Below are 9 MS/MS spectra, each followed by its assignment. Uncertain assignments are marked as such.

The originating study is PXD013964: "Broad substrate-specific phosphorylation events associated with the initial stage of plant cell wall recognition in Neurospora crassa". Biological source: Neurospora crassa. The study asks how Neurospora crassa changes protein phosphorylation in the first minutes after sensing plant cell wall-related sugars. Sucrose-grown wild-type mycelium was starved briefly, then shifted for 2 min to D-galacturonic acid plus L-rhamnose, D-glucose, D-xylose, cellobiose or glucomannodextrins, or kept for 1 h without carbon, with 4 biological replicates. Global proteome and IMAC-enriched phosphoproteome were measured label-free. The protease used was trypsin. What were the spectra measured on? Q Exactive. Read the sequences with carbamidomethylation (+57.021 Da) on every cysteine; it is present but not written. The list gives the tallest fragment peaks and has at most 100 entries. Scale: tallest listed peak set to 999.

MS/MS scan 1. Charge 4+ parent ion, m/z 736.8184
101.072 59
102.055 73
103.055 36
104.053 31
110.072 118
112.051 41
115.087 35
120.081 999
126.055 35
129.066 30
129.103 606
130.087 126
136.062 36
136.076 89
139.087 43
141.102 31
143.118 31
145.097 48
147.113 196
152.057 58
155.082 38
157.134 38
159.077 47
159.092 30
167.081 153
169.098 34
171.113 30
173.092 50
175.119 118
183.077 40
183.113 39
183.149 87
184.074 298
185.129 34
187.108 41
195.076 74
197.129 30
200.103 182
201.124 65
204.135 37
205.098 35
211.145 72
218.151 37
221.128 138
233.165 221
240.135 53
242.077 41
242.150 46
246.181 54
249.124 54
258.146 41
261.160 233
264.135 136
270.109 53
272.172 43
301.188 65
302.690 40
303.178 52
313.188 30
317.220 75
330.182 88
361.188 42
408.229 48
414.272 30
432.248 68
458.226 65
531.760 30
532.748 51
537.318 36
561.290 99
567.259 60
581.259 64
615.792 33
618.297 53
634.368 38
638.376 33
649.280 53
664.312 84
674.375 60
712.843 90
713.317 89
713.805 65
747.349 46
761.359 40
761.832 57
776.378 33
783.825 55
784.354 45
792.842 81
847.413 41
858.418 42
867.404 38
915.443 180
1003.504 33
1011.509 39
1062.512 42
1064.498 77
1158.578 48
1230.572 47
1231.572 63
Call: ATKLEEDHEEDETGVTFGS[+79.9663]DIEDAVK (confidence 99%)
Matched intensity: 43% | Taxon: Neurospora crassa | Measured neutral mass: 2943.244 Da | Residues the ladder does not order: A1-T2, E5-D11, T13-G14, V15-D20
What each peak is: Imm-E 102.06 | Imm-H 110.07 | Imm-F 120.08 | y1-H2O 129.10 | y1-NH3 130.09 | a2 145.10 | y1 147.11 | b2-H2O 155.08 | b2 173.09 | int(TGV-H2O) 240.14 | y2 246.18 | int(TGV) 258.15 | b3 301.19 | y3 317.22 | b4 414.27 | y4 432.25 | y9-H3PO4^2 458.23 | y10-H3PO4^2 531.76 | y5 561.29 | b11^2 649.28 | y6 674.38 | b12^2 713.81 | b14-H2O^2 783.83 | b14^2 792.84 | y8-H3PO4 858.42 | y9-H3PO4 915.44 | y10-H3PO4 1062.51

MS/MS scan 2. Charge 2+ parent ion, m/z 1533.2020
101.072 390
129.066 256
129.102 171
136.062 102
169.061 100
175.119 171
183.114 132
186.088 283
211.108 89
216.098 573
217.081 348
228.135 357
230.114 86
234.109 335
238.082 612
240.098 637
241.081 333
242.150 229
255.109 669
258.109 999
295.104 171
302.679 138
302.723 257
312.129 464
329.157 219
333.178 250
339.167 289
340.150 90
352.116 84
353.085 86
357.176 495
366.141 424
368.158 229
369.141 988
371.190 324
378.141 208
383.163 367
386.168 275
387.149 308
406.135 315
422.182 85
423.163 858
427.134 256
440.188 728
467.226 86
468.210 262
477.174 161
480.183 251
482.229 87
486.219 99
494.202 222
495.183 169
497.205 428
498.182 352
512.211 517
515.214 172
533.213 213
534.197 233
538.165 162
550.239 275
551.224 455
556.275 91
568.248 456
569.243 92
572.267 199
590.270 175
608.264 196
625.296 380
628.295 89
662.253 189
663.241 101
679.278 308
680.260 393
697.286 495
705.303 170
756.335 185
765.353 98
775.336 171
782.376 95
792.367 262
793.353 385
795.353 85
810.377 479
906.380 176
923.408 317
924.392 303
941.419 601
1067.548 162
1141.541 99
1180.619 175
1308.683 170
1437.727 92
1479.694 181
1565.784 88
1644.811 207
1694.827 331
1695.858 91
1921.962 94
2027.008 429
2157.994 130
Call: GQS[+79.9663]GQGAELMPVADRPSTATALQEQEVQS (confidence 99%)
Matched intensity: 47% | Taxon: Neurospora crassa | Measured neutral mass: 3064.389 Da | Residues the ladder does not order: G1-Q2, G4-Q5, G6-M10, P11-D14, R15-E24, Q25-E26, Q28-S29
What each peak is: Imm-Q 101.07 | b2-NH3 169.06 | b2 186.09 | y2-H2O 216.10 | y2-NH3 217.08 | y2 234.11 | int(GAE-H2O) 240.10 | b3-H3PO4 255.11 | int(GAE) 258.11 | b4-H3PO4 312.13 | y3 333.18 | int(QEV-H2O) 339.17 | b3 353.09 | int(QEV) 357.18 | int(QEQ-H2O) 368.16 | int(EQE-H2O) 369.14 | int(LQE) 371.19 | int(QEQ) 386.17 | int(EQE) 387.15 | b5-H3PO4 440.19 | int(EQEV) 486.22 | b6-H3PO4 497.21 | b5 538.17 | b7-H3PO4 568.25 | y5-H2O 572.27 | y5 590.27 | b8-H3PO4 697.29 | b9-H3PO4 810.38 | b18-NH3^2 923.41 | b10-H3PO4 941.42 | b15-H3PO4 1479.69 | y15 1644.81 | y19 2027.01

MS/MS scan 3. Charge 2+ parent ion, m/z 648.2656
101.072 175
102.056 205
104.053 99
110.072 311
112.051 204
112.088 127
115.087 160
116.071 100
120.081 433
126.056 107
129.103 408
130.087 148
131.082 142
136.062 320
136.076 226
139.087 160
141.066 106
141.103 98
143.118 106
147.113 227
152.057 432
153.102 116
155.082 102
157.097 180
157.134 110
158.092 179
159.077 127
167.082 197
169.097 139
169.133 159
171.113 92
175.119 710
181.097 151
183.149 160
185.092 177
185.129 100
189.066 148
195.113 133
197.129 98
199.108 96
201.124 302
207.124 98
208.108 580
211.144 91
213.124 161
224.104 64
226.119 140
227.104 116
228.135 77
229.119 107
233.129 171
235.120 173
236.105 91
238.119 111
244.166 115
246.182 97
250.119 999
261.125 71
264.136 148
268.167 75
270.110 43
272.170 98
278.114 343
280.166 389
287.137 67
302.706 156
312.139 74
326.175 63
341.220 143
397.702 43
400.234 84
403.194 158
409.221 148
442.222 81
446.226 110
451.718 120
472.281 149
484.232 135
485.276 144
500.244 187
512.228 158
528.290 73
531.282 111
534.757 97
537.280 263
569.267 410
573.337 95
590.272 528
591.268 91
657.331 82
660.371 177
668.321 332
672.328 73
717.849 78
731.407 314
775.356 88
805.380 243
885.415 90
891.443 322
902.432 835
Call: [+42.0106]-SS[+79.9663]PPHMQSFR (confidence 95%)
Matched intensity: 26% | Taxon: Neurospora crassa | Measured neutral mass: 1294.517 Da | Residues the ladder does not order: S1-S2, S8-F9
What each peak is: Imm-Q 101.07 | a1 102.06 | Imm-M 104.05 | Imm-H 110.07 | Imm-R-NH3 112.09 | Imm-F 120.08 | y1-NH3 158.09 | y1 175.12 | y6^2 403.19 | y3 409.22 | y7^2 451.72 | y8^2 500.24 | b9-H3PO4^2 512.23 | y9-H3PO4^2 534.76 | y4 537.28 | y5 668.32 | y6 805.38 | y7-NH3 885.42 | y7 902.43

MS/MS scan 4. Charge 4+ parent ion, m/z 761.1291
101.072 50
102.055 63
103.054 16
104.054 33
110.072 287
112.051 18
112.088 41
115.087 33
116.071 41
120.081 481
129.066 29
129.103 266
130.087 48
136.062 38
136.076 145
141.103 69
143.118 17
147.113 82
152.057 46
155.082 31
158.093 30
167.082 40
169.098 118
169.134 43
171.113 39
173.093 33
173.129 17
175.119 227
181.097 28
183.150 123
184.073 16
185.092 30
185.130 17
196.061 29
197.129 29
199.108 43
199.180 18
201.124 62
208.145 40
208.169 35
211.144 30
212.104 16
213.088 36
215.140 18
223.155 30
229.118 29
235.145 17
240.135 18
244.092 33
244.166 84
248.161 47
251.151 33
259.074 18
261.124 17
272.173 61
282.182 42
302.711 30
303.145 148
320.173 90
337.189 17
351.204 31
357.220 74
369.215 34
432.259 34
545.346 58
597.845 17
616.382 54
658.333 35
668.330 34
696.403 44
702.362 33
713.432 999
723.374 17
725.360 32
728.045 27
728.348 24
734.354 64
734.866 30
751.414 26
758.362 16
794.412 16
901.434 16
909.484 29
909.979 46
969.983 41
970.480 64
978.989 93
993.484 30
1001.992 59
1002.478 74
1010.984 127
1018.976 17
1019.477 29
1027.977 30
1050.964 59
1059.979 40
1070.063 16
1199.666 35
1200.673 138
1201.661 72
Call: EM[+15.9949]QQTSRPLSHRPSVS[+79.9663]SNPIPALSVAR (confidence 25%); alternatively EM[+15.9949]QQTSRPLSHRPS[+79.9663]VSSNPIPALSVAR (confidence 15%); alternatively EM[+15.9949]QQTS[+79.9663]RPLSHRPSVSSNPIPALSVAR (confidence 15%); alternatively EM[+15.9949]QQTSRPLS[+79.9663]HRPSVSSNPIPALSVAR (confidence 10%); alternatively something unlisted (confidence 35%)
The site of the modification is ambiguous.
Measured neutral mass: 3040.487 Da
What each peak is, taking the likeliest candidate: Imm-Q 101.07 | a1 102.06 | Imm-M 104.05 | Imm-H 110.07 | Imm-R-NH3 112.09 | y1-NH3 158.09 | y1 175.12 | b2-CH4SO 213.09 | b2-H2O 259.07 | int(IPA) 282.18 | y7^2 357.22 | int(PALS) 369.22 | y4 432.26 | y5 545.35 | y6 616.38 | y7-NH3 696.40 | y7 713.43 | b12-H2O^2 725.36 | b12^2 734.35 | b18-H3PO4^2 1010.98 | b18-H2O^2 1050.96 | b18^2 1059.98

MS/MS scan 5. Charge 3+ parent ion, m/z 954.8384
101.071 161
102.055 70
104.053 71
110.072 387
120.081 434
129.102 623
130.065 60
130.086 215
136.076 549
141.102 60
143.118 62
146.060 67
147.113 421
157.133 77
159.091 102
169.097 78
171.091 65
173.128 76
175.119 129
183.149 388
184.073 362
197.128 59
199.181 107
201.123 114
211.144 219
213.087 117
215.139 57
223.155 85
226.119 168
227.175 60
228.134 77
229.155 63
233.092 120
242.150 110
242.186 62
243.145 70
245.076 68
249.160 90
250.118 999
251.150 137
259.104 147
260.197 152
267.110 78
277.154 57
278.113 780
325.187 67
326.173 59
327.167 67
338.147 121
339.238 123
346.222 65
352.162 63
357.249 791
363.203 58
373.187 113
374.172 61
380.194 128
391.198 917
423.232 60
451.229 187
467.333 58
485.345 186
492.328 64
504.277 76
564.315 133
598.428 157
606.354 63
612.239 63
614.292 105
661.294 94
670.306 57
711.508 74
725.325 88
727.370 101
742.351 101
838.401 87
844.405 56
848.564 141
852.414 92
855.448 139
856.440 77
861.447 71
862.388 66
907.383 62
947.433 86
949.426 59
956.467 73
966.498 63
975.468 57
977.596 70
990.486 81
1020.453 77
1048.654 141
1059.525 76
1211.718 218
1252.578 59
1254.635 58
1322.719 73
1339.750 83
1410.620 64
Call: NYLLNKDEFDSAIQYAEHILKPIK (confidence 99%)
Matched intensity: 72% | Taxon: Neurospora crassa | Measured neutral mass: 2861.493 Da | Residues the ladder does not order: N1-Y2, N5-D7, F9-D10, A12-I13
What each peak is: Imm-Q 101.07 | Imm-E 102.06 | Imm-H 110.07 | Imm-F 120.08 | y1-H2O 129.10 | y1-NH3 130.09 | Imm-Y 136.08 | y1 147.11 | int(PI-CO) 183.15 | int(LL-CO) 199.18 | int(PI) 211.14 | int(HI-CO) 223.16 | int(LL) 227.18 | int(LN) 228.13 | int(IQ) 242.15 | y2-H2O 242.19 | int(NK) 243.15 | int(DE) 245.08 | int(YL-CO) 249.16 | a2 250.12 | int(HI) 251.15 | y2 260.20 | int(EH) 267.11 | int(YL) 277.15 | b2 278.11 | int(AEH) 338.15 | y3-H2O 339.24 | y3 357.25 | a3 363.20 | b3-H2O 373.19 | b3-NH3 374.17 | int(EHI) 380.19 | b3 391.20 | int(AEHI) 451.23 | y4-H2O 467.33 | y4 485.35 | int(HILK) 492.33 | b4 504.28 | y5 598.43 | y10^2 606.35 | b11-H2O^2 661.29 | b11^2 670.31 | y6 711.51 | b7-NH3 844.41 | y7 848.56 | b7 861.45 | y8 977.60 | b8 990.49 | y9 1048.65 | y10 1211.72 | b10 1252.58 | y11 1339.75

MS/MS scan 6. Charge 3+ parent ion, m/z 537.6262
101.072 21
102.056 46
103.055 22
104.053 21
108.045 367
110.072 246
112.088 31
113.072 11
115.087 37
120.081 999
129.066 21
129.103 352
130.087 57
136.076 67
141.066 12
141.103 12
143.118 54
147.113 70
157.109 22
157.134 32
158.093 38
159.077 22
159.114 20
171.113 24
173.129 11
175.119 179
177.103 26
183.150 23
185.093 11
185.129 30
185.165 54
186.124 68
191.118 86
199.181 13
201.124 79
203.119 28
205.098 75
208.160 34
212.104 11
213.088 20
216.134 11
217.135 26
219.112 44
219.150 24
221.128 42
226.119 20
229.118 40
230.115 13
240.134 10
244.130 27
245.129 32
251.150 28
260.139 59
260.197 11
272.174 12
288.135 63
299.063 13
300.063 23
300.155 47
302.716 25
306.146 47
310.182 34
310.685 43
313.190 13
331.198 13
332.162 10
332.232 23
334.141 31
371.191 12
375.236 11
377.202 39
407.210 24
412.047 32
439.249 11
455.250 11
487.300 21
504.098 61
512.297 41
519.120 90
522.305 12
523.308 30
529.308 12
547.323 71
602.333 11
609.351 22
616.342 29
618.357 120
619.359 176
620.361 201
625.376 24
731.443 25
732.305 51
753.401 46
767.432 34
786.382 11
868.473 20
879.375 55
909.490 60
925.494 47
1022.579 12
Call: FADLAALGVHENVVR (confidence 99%)
Matched intensity: 37% | Taxon: Neurospora crassa | Measured neutral mass: 1609.857 Da | Residues the ladder does not order: F1-A2, L4-A6, G8-V9, N12-V14
What each peak is: Imm-E 102.06 | Imm-H 110.07 | Imm-R-NH3 112.09 | Imm-F 120.08 | y1-H2O 157.11 | y1-NH3 158.09 | y1 175.12 | a2 191.12 | b2 219.11 | int(ADL) 300.16 | a3 306.15 | int(NVV) 313.19 | b3 334.14 | int(ADLA) 371.19 | y6^2 377.20 | y8^2 455.25 | y4 487.30 | y5 616.34 | y6 753.40 | y8 909.49 | y9 1022.58

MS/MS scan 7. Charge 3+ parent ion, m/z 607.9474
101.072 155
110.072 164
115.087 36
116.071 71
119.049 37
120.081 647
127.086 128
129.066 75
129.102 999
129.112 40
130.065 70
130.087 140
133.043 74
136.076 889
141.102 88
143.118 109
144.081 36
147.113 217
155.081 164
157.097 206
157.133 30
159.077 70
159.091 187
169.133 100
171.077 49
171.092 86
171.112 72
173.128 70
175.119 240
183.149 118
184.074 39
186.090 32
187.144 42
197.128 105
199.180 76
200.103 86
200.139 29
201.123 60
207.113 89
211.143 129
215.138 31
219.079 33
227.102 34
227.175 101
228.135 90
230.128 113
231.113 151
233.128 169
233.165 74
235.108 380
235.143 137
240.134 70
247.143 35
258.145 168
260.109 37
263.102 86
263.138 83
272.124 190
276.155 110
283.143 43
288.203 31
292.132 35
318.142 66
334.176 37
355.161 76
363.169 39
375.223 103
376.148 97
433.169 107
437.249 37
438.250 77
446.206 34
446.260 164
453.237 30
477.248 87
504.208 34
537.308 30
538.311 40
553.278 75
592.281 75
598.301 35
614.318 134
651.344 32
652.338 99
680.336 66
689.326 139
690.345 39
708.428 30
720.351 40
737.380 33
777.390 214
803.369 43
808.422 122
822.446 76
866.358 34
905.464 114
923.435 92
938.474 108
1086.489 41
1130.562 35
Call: GVDFYGPYDAQYAVEK (confidence 99%)
Matched intensity: 42% | Taxon: Neurospora crassa | Measured neutral mass: 1820.820 Da | Residues the ladder does not order: G1-V2, F4-G6, P7-Y8, Q11-Y12
What each peak is: Imm-Q 101.07 | Imm-F 120.08 | a2 129.10 | y1-NH3 130.09 | Imm-Y 136.08 | y1 147.11 | b2 157.10 | y2-H2O 258.15 | b3 272.12 | y2 276.16 | int(YGP) 318.14 | int(YAV) 334.18 | y3 375.22 | int(PYD) 376.15 | int(GPYD) 433.17 | y4 446.26 | y10^2 592.28 | y6-NH3 720.35 | y6 737.38 | y7 808.42 | y8 923.44

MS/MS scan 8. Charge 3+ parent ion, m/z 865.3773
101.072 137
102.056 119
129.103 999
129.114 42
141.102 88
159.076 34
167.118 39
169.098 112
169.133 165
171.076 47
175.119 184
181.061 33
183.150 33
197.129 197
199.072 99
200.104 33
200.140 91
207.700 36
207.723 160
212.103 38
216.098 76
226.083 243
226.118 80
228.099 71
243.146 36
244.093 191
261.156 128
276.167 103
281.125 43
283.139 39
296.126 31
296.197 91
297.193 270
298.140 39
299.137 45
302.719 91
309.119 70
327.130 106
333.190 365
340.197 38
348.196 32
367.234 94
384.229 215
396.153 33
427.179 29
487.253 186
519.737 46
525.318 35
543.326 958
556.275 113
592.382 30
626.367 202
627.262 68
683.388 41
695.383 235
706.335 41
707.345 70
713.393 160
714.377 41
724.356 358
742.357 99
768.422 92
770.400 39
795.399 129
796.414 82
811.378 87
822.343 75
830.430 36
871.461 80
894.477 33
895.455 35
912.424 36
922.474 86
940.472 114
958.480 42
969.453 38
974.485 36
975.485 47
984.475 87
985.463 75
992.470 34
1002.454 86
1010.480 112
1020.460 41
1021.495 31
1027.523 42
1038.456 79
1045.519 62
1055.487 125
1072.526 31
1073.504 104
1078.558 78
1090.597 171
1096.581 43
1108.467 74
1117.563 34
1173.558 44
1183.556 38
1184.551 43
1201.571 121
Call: ENTSGPRPYAQTGVS[+79.9663]GTST[+79.9663]PIGTR (confidence 98%)
Matched intensity: 37% | Taxon: Neurospora crassa | Measured neutral mass: 2593.110 Da | Residues the ladder does not order: E1-N2, T3-R7, P8-Y9, T12-S15, S18-T19, P20-I21
What each peak is: Imm-Q 101.07 | a1 102.06 | Imm-R 129.11 | y1 175.12 | a2 216.10 | b2-H2O 226.08 | b2 244.09 | y2 276.17 | b3-H2O 327.13 | y3 333.19 | y10-H3PO4^2 519.74 | y5-H2O 525.32 | y5 543.33 | y6-H3PO4 626.37 | y6-H2O 706.34 | y7-H3PO4 713.39 | b7 742.36 | y7 811.38 | y9-H3PO4 871.46 | y8 912.42 | y9 969.45 | b9 1002.45 | y10-H3PO4 1038.46 | b10-H2O 1055.49 | b10 1073.50 | b11-H2O 1183.56 | b11-NH3 1184.55 | b11 1201.57

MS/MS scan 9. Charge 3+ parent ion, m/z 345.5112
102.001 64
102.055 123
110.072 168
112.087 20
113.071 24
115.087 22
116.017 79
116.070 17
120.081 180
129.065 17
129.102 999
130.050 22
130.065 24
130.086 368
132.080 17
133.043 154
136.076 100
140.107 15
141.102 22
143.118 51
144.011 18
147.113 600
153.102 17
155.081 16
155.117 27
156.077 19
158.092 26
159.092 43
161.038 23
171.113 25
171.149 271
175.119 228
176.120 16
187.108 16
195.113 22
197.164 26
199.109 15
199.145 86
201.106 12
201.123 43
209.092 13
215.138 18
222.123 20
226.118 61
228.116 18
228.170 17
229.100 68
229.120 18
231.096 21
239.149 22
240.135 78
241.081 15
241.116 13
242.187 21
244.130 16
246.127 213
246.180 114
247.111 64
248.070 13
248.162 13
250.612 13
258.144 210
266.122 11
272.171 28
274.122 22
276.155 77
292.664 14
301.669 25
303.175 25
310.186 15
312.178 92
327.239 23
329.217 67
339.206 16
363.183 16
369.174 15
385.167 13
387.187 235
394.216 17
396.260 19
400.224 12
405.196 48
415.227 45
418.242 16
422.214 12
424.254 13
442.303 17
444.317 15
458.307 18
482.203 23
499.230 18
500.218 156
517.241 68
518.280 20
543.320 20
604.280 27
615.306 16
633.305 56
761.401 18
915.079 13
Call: CLKDLEEK (confidence 99%)
Matched intensity: 53% | Taxon: Neurospora crassa | Measured neutral mass: 1033.512 Da | Residues the ladder does not order: C1-L2
What each peak is: Imm-E 102.06 | y1-H2O 129.10 | y1-NH3 130.09 | a1 133.04 | y1 147.11 | a2 246.13 | b4-NH3^2 250.61 | y2-H2O 258.14 | b2 274.12 | y2 276.16 | y3-H2O 387.19 | y3 405.20 | b4-H2O 499.23 | b4-NH3 500.22 | b4 517.24 | y4 518.28 | y5 633.31 | y6 761.40